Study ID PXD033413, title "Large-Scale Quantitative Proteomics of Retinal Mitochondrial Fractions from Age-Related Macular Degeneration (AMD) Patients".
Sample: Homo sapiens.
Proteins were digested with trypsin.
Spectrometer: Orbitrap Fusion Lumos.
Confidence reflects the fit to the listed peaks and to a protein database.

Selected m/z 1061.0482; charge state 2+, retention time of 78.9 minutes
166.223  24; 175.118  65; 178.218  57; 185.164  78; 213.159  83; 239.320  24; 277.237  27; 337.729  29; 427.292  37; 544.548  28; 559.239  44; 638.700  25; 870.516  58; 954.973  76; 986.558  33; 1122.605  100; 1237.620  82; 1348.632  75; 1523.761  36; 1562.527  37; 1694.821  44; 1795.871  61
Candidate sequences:
1. IVITGDGDIDHDQALAQAIR, 0.90
PTMs: none
Formula: C90H149N27O32
Calculated mass: 2120.0862 Da
Explained intensity: 61%
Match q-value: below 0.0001
From protein: Band 4.1-like protein 2 (EPB41L2, O43491)
Location: 958-977
Taxon: Homo sapiens
Measured neutral mass: 2120.082 Da
Order not shown by the fragments: I1-V2, G5-I9, H11-D12, Q13-I19
Annotation: {"y1": 175.118, "a2": 185.164, "b2": 213.159, "b4": 427.292, "y8": 870.516, "y18²⁺": 954.973, "y10": 1122.605, "y11": 1237.620, "y16": 1694.821, "y17": 1795.871}